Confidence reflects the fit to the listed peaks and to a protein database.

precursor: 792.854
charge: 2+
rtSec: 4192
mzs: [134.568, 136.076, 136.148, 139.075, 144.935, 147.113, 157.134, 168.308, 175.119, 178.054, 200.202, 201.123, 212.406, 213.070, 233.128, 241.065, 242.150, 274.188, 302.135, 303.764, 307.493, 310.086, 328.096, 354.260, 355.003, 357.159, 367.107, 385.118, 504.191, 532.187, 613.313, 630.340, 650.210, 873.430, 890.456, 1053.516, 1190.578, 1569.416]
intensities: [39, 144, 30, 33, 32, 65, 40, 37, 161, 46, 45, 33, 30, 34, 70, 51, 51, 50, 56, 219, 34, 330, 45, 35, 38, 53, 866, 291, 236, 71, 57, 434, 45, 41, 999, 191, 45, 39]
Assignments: y1 +R = 175.119, y2 +V = 274.188, y5 +PMQ = 630.340, y7 +PY = 890.456, y8 +Y = 1053.516, b2 +C(pyrocam)P = 241.065, b3 +S = 328.096, b4 +G = 385.118, b5 +F = 532.187, y5-NH3 = 613.313, y7-NH3 = 873.430, b3-H2O = 310.086, b4-H2O = 367.107, a2 = 213.070, a5 = 504.191, internal PMQ = 357.159, immonium Y = 136.076
Call: C(pyrocam)PSGFYPYPMQVR, probability 75%
Measured neutral mass: 1583.693 Da

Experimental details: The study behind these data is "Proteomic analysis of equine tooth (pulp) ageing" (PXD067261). The sample material stems from Equus caballus. Experimental condition: material: dental pulp of cheek tooth; extract: guanidine hydrochloride extract. Protein digestion was performed with trypsin. The instrument in this experiment was Q Exactive HF.